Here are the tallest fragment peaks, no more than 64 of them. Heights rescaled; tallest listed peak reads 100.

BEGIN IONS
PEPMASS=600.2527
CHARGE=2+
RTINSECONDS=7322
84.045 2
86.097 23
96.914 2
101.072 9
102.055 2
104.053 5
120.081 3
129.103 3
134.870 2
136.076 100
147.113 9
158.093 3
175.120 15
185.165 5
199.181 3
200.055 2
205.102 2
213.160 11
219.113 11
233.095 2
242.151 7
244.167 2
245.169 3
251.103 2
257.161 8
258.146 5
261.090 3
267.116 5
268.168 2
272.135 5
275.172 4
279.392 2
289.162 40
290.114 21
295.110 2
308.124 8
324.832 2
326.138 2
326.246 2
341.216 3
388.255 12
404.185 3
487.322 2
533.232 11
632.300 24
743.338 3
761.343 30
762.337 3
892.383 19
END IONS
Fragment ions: y1 = 175.120, y2 = 289.162, y3 = 404.185, y4 = 533.232, y5 = 632.300, y6 = 761.343, y7 = 892.383, b3 = 308.124, y1-NH3 = 158.093, y2-NH3 = 272.135, y6-H2O = 743.338, b3-H2O = 290.114, int(ME-CO) = 233.095, int(SY) = 251.103, int(ME) = 261.090, int(YM-CO) = 267.116, int(YM) = 295.110, imm. E-H2O = 84.045, imm. E = 102.055, imm. M = 104.053, imm. Y = 136.076
Best match: GSYMEVEDNR - firm, 99%
Share of listed intensity explained: 68%; Protein match: Aquaporin-4 (AQP4, A0ABI7WIU3); Location: 275-284; Organism: Felis catus; Order taken from the database: G1-Y3

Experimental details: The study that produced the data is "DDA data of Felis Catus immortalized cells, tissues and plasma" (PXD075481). The sample was obtained from Felis catus. Sample details: material: brain tissue; health: healthy. Peptides were generated by digestion with trypsin. Note that the data were acquired on Q Exactive HF with HCD fragmentation.